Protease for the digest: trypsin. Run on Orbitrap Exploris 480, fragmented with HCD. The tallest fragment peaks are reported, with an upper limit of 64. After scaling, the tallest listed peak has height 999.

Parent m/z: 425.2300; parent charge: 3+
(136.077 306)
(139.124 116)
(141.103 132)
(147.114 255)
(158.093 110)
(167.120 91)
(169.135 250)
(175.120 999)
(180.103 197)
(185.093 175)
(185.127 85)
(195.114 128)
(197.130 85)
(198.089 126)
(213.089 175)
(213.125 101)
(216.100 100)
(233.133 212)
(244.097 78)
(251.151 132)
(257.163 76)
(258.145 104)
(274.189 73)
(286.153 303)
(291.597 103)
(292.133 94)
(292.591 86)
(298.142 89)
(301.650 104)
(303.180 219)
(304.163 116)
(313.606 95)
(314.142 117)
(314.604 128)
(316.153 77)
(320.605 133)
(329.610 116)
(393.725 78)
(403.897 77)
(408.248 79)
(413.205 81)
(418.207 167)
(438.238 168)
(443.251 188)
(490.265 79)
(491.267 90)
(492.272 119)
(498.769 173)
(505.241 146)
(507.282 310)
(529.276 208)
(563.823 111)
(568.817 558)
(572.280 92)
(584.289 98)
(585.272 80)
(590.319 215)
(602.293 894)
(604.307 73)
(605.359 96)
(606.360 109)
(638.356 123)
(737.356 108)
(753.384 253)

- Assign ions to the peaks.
  * 158.093 = y1-NH3
* 175.120 = y1
* 197.130 = b2-CH4SO
* 233.133 = a2
* 286.153 = y2-NH3
* 303.180 = y2
* 403.897 = p-CH4SO 3+
* 443.251 = y7 2+
* 498.769 = y8-NH3 2+
* 507.282 = y8 2+
* 529.276 = y4
* 563.823 = y9 2+
* 572.280 = b5-NH3

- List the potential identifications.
  M[+15.9949]LQSIRPEQR
Estimated probability: 99%